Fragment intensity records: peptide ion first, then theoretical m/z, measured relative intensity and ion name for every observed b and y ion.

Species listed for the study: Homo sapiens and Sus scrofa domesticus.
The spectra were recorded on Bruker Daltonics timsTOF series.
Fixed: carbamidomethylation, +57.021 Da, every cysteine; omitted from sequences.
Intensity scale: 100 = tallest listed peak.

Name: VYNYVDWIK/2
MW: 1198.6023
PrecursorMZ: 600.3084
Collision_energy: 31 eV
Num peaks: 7
260.1969 14 y(2)
540.2453 100 b(4)
561.3031 78 y(4)
660.3715 71 y(5)
823.4349 60 y(6)
937.4778 87 y(7)
1100.5411 75 y(8)

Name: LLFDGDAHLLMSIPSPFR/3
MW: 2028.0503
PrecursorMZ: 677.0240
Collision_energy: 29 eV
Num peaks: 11
489.2708 23 b(4)
506.2722 10 y(4)
548.2953 24 b(10)^2+
603.3250 100 y(5)
828.4141 17 y(15)^2+
901.9484 34 y(16)^2+
934.4815 20 y(8)
982.4993 12 b(9)
1047.5656 14 y(9)
1160.6497 39 y(10)
1313.6559 14 b(12)

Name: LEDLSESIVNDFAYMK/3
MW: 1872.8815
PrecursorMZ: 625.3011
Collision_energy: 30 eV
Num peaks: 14
278.1533 100 y(2)
358.1609 74 b(3)
441.2166 61 y(3)
471.2449 44 b(4)
494.2339 87 y(8)^2+
512.2537 89 y(4)
558.2770 55 b(5)
594.2919 49 y(10)^2+
659.3221 76 y(5)
774.3491 56 y(6)
774.3516 70 b(7)
816.3847 34 y(14)^2+
888.3920 40 y(7)
987.4604 25 y(8)

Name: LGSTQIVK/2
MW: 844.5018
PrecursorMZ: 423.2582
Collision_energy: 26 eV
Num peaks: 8
359.1925 38 b(4)
359.2653 25 y(3)
487.2511 39 b(5)
487.3239 93 y(4)
588.3715 79 y(5)
600.3351 32 b(6)
675.4036 100 y(6)
732.4250 96 y(7)

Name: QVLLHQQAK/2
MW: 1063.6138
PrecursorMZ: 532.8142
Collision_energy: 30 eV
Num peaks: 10
228.1343 92 b(2)
341.2183 75 b(3)
346.2085 48 y(3)
474.2671 100 y(4)
591.3613 76 b(5)
611.3260 88 y(5)
719.4199 28 b(6)
724.4100 58 y(6)
837.4941 100 y(7)
936.5625 53 y(8)

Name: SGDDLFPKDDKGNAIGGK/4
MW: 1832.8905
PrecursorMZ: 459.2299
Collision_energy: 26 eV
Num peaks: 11
374.2398 37 y(4)
375.1147 18 b(4)
487.7487 41 y(10)^2+
551.7962 100 y(11)^2+
600.3226 62 y(12)^2+
616.3413 50 y(7)
673.8568 65 y(13)^2+
744.4363 8 y(8)
859.4632 36 y(9)
974.4902 43 y(10)
1199.6378 8 y(12)

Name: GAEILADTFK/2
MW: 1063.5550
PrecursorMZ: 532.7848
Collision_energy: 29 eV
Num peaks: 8
371.1925 63 b(4)
395.2289 38 y(3)
484.2766 15 b(5)
510.2558 38 y(4)
581.2930 56 y(5)
694.3770 100 y(6)
807.4611 16 y(7)
936.5037 16 y(8)

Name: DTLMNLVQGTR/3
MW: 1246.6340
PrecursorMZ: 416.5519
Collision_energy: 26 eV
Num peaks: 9
330.1660 26 b(3)
333.1881 70 y(3)
461.2065 33 b(4)
461.2467 100 y(4)
560.3151 59 y(5)
575.2494 25 b(5)
673.3992 44 y(6)
688.3334 52 b(6)
787.4421 78 y(7)

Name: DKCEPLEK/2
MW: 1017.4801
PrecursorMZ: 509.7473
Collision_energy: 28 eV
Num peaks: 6
486.2922 100 y(4)
533.2025 75 b(4)
615.3348 76 y(5)
743.3392 36 b(6)
775.3655 70 y(6)
872.3818 9 b(7)

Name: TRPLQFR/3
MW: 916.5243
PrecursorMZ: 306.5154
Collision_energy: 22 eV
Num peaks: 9
258.1561 88 b(2)
282.1686 53 y(4)^2+
322.1874 70 y(2)
355.2088 58 b(3)
450.2459 72 y(3)
468.2929 100 b(4)
563.3300 83 y(4)
596.3515 35 b(5)
660.3828 34 y(5)

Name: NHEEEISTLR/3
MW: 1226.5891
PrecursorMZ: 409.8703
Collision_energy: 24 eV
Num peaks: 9
252.1091 23 b(2)
288.2030 14 y(2)
381.1517 17 b(3)
389.2507 23 y(3)
476.2827 100 y(4)
510.1943 26 b(4)
589.3668 47 y(5)
639.2369 25 b(5)
752.3210 8 b(6)

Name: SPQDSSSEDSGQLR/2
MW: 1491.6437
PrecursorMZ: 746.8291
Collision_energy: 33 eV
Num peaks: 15
313.1506 79 b(3)
428.1776 42 b(4)
473.2831 83 y(4)
515.2096 71 b(5)
560.3151 73 y(5)
602.2416 61 b(6)
675.3420 100 y(6)
689.2737 46 b(7)
818.3163 27 b(8)
891.4166 58 y(8)
933.3432 22 b(9)
978.4487 44 y(9)
1065.4807 25 y(10)
1180.5077 37 y(11)
1308.5663 65 y(12)